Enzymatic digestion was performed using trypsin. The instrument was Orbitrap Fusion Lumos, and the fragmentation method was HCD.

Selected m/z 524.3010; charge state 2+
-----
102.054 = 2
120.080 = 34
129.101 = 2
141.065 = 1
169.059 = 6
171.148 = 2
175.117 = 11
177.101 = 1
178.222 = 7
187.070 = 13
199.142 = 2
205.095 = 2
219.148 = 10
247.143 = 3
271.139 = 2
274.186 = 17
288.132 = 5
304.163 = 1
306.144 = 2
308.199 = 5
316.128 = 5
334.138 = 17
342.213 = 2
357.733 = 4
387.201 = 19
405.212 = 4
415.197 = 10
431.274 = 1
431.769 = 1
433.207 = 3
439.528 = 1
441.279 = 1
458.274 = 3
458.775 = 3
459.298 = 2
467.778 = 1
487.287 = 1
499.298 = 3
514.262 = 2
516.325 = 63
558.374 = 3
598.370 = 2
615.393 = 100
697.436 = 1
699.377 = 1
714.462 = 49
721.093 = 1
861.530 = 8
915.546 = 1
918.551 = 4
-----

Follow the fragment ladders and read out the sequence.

Precursor (2+) at m/z 524.3010: neutral mass 1046.587 Da.

y series, C-terminal residue first, counted from water plus a proton (19.018):
y1 175.117: +156.099 = R
y2 274.186: +99.069 = V
y ion 516.325: +242.139 = tentatively E + L/I, or K + N, order unknown
y ion 615.393: +99.068 = V
y ion 714.462: +99.069 = V
y ion 861.530: +147.068 = F
y ion 918.551: +57.021 = G
Remainder from the last y ion to MH+: 129.04 = E

We read the b series from the N-terminus, starting from a proton (1.007):
b ion 187.070: +186.063 = tentatively W, or A + D, or E + G, order unknown
b ion 334.138: +147.068 = F
b ion 433.207: +99.069 = V

Putting the steps together: EGFVV<242.139>VR. This is not a full sequence.

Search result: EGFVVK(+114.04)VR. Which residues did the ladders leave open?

Gap 242.139 -> K(+114.04) (242.138)
The whole peptide comes to 1046.587 Da, against 1046.587 measured.

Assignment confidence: firm
Labelled peaks:
- 102.05: a1
- 120.08: imm. F
- 169.06: b2-H2O
- 171.15: int VV-CO
- 175.12: y1
- 177.10: int GF-CO
- 187.07: b2
- 199.14: int VV
- 205.10: int GF
- 219.15: int FV-CO
- 247.14: int FV
- 274.19: y2
- 304.16: int GFV
- 306.14: a3
- 308.20: y4++
- 316.13: b3-H2O
- 334.14: b3
- 342.21: int VK(+114.04)
- 357.73: y5++
- 405.21: a4
- 415.20: b4-H2O
- 431.27: y6++
- 433.21: b4
- 441.28: int VVK(+114.04)
- 499.30: y3-NH3
- 514.26: b5-H2O
- 516.33: y3
- 598.37: y4-NH3
- 615.39: y4
- 697.44: y5-NH3
- 714.46: y5
- 861.53: y6
- 918.55: y7